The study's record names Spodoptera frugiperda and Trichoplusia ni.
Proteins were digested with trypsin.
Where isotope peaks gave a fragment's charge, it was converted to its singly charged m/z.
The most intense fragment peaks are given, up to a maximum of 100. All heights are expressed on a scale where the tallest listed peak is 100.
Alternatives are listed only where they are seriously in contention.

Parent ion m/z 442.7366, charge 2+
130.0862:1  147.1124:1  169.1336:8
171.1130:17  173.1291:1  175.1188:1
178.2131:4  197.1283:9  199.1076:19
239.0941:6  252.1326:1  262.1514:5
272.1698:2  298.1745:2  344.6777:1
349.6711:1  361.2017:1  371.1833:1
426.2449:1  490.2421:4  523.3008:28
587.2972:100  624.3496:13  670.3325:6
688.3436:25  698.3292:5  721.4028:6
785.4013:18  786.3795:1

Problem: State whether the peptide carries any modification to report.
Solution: The answer is yes: oxidation on M6.

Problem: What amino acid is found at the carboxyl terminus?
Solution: Residue: arginine (R).

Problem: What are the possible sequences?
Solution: VPTPAM[Oxidation]PR (very strong, 99%)

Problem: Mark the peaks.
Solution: y1 (175.1188); y2 (272.1698); y4 (490.2421); y5 (587.2972); y6 (688.3436); y6^2+ (344.6777); y7 (785.4013); b2 (197.1283); b3 (298.1745); y4-64 (426.2449); y5-64 (523.3008); y6-64 (624.3496); y6-18 (670.3325); y7-64 (721.4028); a2 (169.1336); int. PT-28 (171.1130); int. PT (199.1076)

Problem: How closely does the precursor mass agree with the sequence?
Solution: The calculated m/z is 442.7366, so the error is +0.1 ppm.

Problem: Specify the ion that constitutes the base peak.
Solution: m/z: 587.2972 | Ion: y5 | Description: the last 5 residues (PAMPR), charge 1+

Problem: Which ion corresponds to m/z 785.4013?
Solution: Assignment for m/z 785.4013: y7, i.e. the last 7 residues (PTPAMPR), charge 1+.

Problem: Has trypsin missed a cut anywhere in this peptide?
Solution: No, none.